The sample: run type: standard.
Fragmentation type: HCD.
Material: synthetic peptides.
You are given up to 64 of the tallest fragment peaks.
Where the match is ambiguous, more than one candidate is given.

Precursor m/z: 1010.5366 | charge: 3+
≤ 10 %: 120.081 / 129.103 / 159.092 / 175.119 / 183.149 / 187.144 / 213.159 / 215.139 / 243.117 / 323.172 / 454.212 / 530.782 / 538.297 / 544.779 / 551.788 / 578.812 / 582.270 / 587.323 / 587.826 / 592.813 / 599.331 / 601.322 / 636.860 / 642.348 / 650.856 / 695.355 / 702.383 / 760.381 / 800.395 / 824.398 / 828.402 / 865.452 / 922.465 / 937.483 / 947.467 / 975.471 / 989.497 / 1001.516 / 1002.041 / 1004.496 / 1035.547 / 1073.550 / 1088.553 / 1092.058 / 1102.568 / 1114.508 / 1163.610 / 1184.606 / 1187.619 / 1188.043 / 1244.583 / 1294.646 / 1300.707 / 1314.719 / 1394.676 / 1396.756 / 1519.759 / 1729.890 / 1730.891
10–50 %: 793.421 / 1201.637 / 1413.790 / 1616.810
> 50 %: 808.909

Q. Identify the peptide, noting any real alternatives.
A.
* VKNAWGGDFLIVLPPQMQLEPGTYSLR - 0.99

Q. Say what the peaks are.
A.
- y1 +R, 175.12
- y4 +YSL, 538.30
- y7 +PGT, 793.42
- y8 +E, 922.47
- y9 +L, 1035.55
- y10 +Q, 1163.61
- y11 +M, 1294.65
- y13 +PQ, 1519.76
- y13++, 760.38
- y14 +P, 1616.81
- y14++, 808.91
- y15 +L, 1729.89
- y15++, 865.45
- y21++, 1187.62
- b5, 599.33
- b8 +GGD, 828.40
- b9 +F, 975.47
- b10 +L, 1088.55
- b10++, 544.78
- b11 +I, 1201.64
- b11++, 601.32
- b12 +V, 1300.71
- b12++, 650.86
- b13 +L, 1413.79
- y14-NH3++, 800.40
- b11-NH3, 1184.61
- b11-NH3++, 592.81
- b12-NH3++, 642.35
- b13-NH3, 1396.76
- a9, 947.47
- int. IV, 213.16
- int. PPQ, 323.17
- int. PPQM, 454.21
- int. PPQMQ, 582.27
- int. PPQMQL, 695.36
- imm F, 120.08
- imm W, 159.09
- y15 isotope, 1730.89

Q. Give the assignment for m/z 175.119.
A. mz=175.119; ion=y1; description=the last residue (R), charge 1+

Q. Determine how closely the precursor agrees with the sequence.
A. Calculated m/z 1010.5354 implies an error of +1.2 ppm.

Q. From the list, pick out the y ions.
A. y1, y4, y7, y8, y9, y10, y11, y13, y14, y15 and y21.

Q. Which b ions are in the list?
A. b5, b8, b9, b10, b11, b12 and b13.